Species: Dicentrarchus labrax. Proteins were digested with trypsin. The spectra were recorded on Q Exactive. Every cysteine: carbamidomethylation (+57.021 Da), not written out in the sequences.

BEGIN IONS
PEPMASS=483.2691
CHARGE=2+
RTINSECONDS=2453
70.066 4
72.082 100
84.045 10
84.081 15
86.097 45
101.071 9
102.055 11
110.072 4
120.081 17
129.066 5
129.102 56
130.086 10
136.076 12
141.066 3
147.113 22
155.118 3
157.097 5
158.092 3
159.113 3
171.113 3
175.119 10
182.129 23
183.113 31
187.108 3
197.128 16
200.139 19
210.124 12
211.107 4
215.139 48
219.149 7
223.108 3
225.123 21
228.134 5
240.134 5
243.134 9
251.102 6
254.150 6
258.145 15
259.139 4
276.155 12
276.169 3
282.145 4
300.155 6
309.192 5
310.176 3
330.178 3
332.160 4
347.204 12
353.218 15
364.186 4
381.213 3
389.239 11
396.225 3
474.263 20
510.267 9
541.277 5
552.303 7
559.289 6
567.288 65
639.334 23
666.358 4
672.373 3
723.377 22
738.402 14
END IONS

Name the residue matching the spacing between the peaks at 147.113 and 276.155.
Gap: 129.042 | Match: glutamate (E) | Residue mass: 129.043

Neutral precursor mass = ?
M = (m/z − 1.00728) × 2 = 964.524 Da.

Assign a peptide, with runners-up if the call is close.
QVVSYLEK (0.99)

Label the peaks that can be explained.
72.082 immonium V, 84.045 immonium E-18, 84.081 immonium K-17, 86.097 immonium L/I, 101.071 a1, 102.055 immonium E, 129.102 y1-18, 130.086 y1-17, 136.076 immonium Y, 147.113 y1, 159.113 internal VS-28, 187.108 internal VS, 200.139 a2, 210.124 b2-18, 211.107 b2-17, 215.139 internal LE-28, 223.108 internal SY-28, 225.123 internal LE-18, 228.134 b2, 243.134 internal LE, 251.102 internal SY, 258.145 y2-18, 276.155 y2, 309.192 b3-18, 310.176 b3-17, 364.186 internal SYL, 389.239 y3, 396.225 b4-18, 474.263 parent-18(2+), 552.303 y4, 559.289 b5-18, 639.334 y5, 672.373 b6-18, 738.402 y6

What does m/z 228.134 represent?
Ion b2 is the peak at m/z 228.134: the first 2 residues (QV), charge 1+.

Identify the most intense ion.
The peak at m/z 72.082 comes from immonium V, that is, the immonium ion of valine.